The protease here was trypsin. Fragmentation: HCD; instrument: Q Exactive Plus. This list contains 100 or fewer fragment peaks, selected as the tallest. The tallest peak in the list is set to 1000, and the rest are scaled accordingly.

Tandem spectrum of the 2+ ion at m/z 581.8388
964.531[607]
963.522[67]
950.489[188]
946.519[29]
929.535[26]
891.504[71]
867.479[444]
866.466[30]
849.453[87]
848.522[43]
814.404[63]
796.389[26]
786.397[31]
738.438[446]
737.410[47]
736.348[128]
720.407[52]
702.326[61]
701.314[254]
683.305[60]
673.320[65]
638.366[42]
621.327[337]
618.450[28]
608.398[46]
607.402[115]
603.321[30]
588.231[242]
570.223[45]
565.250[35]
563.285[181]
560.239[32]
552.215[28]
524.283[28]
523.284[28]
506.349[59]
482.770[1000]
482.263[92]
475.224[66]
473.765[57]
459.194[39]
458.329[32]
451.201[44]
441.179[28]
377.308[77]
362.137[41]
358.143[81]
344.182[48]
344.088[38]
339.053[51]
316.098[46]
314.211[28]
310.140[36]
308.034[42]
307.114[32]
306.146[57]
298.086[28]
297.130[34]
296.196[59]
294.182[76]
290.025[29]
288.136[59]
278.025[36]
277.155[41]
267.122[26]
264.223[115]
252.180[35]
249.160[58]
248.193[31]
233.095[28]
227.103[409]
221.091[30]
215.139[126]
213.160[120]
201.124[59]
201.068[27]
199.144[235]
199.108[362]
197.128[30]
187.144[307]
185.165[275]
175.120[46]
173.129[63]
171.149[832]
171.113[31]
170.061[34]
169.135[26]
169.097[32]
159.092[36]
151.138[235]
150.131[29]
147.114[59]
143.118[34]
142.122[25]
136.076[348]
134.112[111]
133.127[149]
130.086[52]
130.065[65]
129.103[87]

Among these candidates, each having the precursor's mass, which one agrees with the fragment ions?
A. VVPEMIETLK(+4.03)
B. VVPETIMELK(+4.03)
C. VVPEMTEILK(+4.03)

It's C: VVPEMTEILK(+4.03).

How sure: 0.99
Assignments: y1-H2O 133.127 | y1-NH3 134.112 | y1 151.138 | int VP-CO 169.135 | a2 171.149 | int VP 197.128 | int PE-CO 199.108 | b2 199.144 | int PE 227.103 | int MT 233.095 | y2 264.223 | b3 296.196 | int TEI 344.182 | int PEM 358.143 | int EMT 362.137 | y3 377.308 | int PEMT 459.194 | y8-H2O 2+ 473.765 | int MTEI 475.224 | y8 2+ 482.770 | y4 506.349 | int PEMTE 588.231 | y5 607.402 | int PEMTEI 701.314 | y6 738.438 | y7 867.479 | y8-H2O 946.519 | y8 964.531